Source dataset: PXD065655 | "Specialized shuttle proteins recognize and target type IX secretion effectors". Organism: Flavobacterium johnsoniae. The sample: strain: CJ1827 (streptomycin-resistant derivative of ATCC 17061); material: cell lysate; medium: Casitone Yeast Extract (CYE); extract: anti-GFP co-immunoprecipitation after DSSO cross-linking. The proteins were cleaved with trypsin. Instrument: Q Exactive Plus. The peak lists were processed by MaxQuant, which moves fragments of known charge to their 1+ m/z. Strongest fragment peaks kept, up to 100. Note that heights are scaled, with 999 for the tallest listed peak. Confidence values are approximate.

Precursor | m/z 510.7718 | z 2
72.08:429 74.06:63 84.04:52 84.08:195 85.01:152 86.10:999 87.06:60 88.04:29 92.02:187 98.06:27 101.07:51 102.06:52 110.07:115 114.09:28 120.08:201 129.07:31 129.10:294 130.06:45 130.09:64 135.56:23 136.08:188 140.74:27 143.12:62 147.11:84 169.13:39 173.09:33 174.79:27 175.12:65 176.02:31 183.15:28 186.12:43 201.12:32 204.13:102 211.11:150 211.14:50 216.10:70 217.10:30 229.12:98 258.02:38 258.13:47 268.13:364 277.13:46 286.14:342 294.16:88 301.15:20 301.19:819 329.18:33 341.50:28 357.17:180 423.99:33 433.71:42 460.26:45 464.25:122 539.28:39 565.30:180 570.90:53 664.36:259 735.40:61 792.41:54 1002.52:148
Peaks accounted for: 147.11 (y1); 204.13 (y2); 301.19 (y3); 464.25 (y4); 565.30 (y5); 664.36 (y6); 735.40 (y7); 792.41 (y8); 229.12 (b2); 286.14 (b3); 357.17 (b4); 129.10 (y1-H2O); 130.09 (y1-NH3); 186.12 (y2-H2O); 211.11 (b2-H2O); 268.13 (b3-H2O); 539.28 (b6-H2O); 114.09 (a1); 201.12 (a2); 329.18 (a4); 101.07 (int. GA-CO); 129.07 (int. GA); 216.10 (int. SGA); 72.08 (imm(V)); 74.06 (imm(T)); 84.08 (imm(K-NH3)); 86.10 (imm(L/I)); 136.08 (imm(Y))
Candidate: (+27.99)-ISGAVTYPGK 85%
Modifications: formylation on the N-terminus
Intensity explained: 74%
Bond coverage: 8 of 9
Species: Flavobacterium johnsoniae
Order taken from the database: I1-S2